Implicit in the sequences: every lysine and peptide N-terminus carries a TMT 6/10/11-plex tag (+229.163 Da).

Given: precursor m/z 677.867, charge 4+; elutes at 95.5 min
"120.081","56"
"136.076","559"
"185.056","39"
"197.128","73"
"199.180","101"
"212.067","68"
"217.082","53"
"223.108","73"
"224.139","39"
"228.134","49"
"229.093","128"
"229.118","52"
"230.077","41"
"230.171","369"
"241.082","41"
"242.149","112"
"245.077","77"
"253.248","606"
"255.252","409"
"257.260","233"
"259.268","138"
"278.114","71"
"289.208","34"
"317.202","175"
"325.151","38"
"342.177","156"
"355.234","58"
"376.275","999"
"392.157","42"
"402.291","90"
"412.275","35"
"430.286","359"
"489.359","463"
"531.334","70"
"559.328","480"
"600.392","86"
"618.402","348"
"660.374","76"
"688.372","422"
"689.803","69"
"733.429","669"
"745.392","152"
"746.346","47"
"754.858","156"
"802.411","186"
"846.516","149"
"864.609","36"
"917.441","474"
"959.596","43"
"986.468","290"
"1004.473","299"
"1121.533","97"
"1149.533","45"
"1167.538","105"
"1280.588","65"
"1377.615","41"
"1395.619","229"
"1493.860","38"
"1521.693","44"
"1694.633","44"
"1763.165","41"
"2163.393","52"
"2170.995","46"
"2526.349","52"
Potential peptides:
- SIEEGGDSYNNLIQLIDELK, probability 0.75
- SIEEGGDSYNNLLQLIDELK, probability 0.25
Labelled peaks, assuming the first: 376.275: y(1)+, 489.359: y(2)+, 618.402: y(3)+, 733.429: y(4)+, 846.516: y(5)+, 959.596: y(6)+, 317.202: b(1)+, 430.286: b(2)+, 559.328: b(3)+, 688.372: b(4)+, 745.392: b(5)+, 802.411: b(6)+, 917.441: b(7)+, 1004.473: b(8)+, 1167.538: b(9)+, 1395.619: b(11)+, 600.392: y(3)-H2O+, 412.275: b(2)-H2O+, 986.468: b(8)-H2O+, 1149.533: b(9)-H2O+, 1377.615: b(11)-H2O+, 289.208: a(1)+, 402.291: a(2)+, 531.334: a(3)+, 660.374: a(4)+, 217.082: internal DE-CO, 228.134: internal NL, 229.093: internal NN, 229.118: internal ID, 230.077: internal GGD, 242.149: internal IQ, 245.077: internal DE, 278.114: internal YN, 342.177: internal NNL, 355.234: internal LIQ, 392.157: internal YNN, 136.076: immonium Y, 230.171: cleaved tag

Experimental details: Sample: Lathyrus oleraceus subsp. oleraceus. enzyme=trypsin. Recorded on Q Exactive.